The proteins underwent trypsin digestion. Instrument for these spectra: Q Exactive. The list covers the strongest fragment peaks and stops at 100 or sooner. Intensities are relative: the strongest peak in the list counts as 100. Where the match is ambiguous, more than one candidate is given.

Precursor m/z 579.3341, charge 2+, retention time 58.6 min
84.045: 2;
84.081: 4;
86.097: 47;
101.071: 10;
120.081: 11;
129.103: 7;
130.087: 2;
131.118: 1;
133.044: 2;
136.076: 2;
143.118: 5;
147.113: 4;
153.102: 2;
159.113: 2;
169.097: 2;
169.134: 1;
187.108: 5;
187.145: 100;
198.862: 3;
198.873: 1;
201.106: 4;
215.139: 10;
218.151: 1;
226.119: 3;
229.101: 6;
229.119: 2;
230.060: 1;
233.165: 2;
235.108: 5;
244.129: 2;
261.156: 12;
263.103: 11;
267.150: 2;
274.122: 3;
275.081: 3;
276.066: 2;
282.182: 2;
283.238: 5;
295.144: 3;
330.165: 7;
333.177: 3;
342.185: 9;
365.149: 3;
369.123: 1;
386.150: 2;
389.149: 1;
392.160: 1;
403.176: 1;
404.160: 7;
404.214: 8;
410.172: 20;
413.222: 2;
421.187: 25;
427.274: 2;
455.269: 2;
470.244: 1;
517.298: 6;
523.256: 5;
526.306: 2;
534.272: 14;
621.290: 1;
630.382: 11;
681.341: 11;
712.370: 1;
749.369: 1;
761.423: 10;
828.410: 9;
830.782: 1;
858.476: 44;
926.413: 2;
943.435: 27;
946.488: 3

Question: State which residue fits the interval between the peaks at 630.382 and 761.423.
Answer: They sit 131.041 apart, and that matches methionine (M) (residue mass 131.040).

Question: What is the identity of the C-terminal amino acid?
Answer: K = lysine.

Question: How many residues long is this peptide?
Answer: Residues: 11.

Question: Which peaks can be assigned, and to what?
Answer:
ion	m/z
imm. E-H2O	84.045
imm. K-NH3	84.081
imm. L/I	86.097
y1-H2O	129.103
y1-NH3	130.087
y1	147.113
a2	159.113
b2-H2O	169.097
b2	187.108
b3-H2O	282.182
y3	333.177
int. IPM	342.185
y4	404.214
int. IPML	455.269
y5	517.298
int. PMLIA	526.306
y6	630.382
y7	761.423
y8	858.476

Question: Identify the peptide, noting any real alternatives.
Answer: VSIPMLIAGEK
Assignment confidence: 0.99
Alternative assignments: none
Likely co-fragmented peptide: TIDFFLC(+57.02)NK, 2+, precursor 579.29. Ions: b2 215.139, y2 261.156, b3 330.165, y3 421.187, y4 534.272, y5 681.341, y6 828.410, y7 943.435